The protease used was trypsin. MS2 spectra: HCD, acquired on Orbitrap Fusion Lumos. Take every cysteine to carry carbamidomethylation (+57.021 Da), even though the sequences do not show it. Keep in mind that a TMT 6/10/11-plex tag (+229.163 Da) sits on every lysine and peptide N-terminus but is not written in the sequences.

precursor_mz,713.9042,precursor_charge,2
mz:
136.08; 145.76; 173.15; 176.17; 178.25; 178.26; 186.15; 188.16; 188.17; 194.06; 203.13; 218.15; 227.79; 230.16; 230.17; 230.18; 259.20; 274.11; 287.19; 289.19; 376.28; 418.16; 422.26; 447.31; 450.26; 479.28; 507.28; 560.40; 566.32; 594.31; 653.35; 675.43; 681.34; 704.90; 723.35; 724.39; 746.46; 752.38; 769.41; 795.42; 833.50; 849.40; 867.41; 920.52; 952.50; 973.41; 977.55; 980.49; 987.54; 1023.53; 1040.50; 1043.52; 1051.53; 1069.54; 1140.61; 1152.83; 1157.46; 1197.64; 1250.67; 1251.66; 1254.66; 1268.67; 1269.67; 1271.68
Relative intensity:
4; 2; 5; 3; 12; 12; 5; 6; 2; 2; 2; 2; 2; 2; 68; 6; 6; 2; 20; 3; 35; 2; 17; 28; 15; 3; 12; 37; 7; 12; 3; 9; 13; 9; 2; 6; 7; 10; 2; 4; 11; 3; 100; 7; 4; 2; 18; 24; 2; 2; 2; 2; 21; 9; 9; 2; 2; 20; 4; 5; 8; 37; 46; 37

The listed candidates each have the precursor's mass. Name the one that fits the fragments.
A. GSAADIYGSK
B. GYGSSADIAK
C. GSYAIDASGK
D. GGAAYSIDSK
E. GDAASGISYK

Choose B, GYGSSADIAK. Ion types: b and y; matched: 4 for A, 18 for B, 4 for C, 4 for D and 4 for E.

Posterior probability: 99%
Marked peaks:
- 136.08: immonium Y
- 230.17: cleaved tag
- 259.20: a(1)
- 274.11: internal SAD
- 287.19: b(1)
- 376.28: y(1)
- 422.26: a(2)
- 447.31: y(2)
- 450.26: b(2)
- 479.28: a(3)
- 507.28: b(3)
- 560.40: y(3)
- 566.32: a(4)
- 594.31: b(4)
- 653.35: a(5)
- 675.43: y(4)
- 681.34: b(5)
- 704.90: p-H2O++
- 724.39: a(6)
- 746.46: y(5)
- 752.38: b(6)
- 833.50: y(6)
- 849.40: b(7)-H2O
- 867.41: b(7)
- 920.52: y(7)
- 952.50: a(8)
- 977.55: y(8)
- 980.49: b(8)
- 1023.53: a(9)
- 1051.53: b(9)
- 1140.61: y(9)